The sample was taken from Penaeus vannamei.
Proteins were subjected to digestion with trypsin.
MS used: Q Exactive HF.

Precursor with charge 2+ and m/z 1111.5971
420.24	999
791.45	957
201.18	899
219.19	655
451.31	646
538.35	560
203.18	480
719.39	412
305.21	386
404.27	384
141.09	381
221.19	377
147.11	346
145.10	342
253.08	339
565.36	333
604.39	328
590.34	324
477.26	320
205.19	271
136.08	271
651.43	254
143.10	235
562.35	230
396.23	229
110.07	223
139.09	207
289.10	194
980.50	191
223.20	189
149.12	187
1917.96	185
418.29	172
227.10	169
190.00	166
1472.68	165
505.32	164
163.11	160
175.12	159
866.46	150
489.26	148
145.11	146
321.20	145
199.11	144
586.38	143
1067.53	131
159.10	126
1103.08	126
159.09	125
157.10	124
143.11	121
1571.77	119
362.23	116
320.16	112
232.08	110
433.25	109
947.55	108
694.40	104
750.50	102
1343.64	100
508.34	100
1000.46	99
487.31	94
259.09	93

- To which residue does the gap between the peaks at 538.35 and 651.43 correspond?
  The step is 113.08; leucine or isoleucine (L/I) has residue mass 113.08 and matches it.

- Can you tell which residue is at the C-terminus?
  Lysine [K].

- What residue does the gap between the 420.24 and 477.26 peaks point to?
  The interval measures 57.02 and matches glycine (G), residue mass 57.02.

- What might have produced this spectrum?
  [iTRAQ8plex]-DGIEFNSFEEVISK[iTRAQ8plex] - firm

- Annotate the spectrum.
  420.24 [b1], 451.31 [y1], 538.35 [y2], 719.39 [b4], 590.34 [b3], 477.26 [b2], 651.43 [y3], 562.35 [a3], 980.50 [b6], 1472.68 [b10], 866.46 [b5], 1067.53 [b7], 1103.08 [precursor-NH3++], 1571.77 [b11], 750.50 [y4], 1343.64 [b9]

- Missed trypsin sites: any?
  It has none.

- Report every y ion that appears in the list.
  y1, y2, y3 and y4.

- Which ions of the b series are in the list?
  b1, b2, b3, b4, b5, b6, b7, b9, b10 and b11.

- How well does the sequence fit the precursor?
  The calculated value is m/z 1111.5937, and the resulting error is +3.1 ppm.